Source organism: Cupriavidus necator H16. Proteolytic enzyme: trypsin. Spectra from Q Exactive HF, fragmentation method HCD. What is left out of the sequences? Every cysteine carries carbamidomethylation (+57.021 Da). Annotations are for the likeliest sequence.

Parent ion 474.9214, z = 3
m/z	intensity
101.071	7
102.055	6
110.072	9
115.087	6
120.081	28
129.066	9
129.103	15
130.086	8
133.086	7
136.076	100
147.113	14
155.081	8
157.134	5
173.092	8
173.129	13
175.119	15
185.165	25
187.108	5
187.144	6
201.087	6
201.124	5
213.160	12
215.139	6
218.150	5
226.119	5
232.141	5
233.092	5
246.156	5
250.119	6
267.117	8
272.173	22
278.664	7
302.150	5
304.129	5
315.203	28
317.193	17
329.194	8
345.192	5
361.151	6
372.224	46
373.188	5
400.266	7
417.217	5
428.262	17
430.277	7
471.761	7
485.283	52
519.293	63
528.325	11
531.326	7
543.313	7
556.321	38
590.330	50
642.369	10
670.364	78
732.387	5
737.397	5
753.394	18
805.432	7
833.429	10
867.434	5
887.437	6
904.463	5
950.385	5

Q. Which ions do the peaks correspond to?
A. 101.071 = int(GA-CO); 120.081 = immonium F; 129.066 = int(GA); 129.103 = y1-H2O; 130.086 = y1-NH3; 136.076 = immonium Y; 147.113 = y1; 155.081 = int(GP); 173.092 = int(AT); 201.124 = y2-NH3; 218.150 = y2; 226.119 = int(GPA); 278.664 = b6^2; 302.150 = int(FGP); 315.203 = y3; 329.194 = b3; 372.224 = y4; 373.188 = int(AFGP); 400.266 = a4; 417.217 = b8^2; 428.262 = b4; 485.283 = b5; 519.293 = y5; 528.325 = a6; 556.321 = b6; 590.330 = y6; 642.369 = a7; 670.364 = b7; 753.394 = y7; 805.432 = a8; 833.429 = b8; 867.434 = y8; 887.437 = b9-NH3; 904.463 = b9

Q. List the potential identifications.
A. RATVGANYAFGPAK
Confidence: 0.99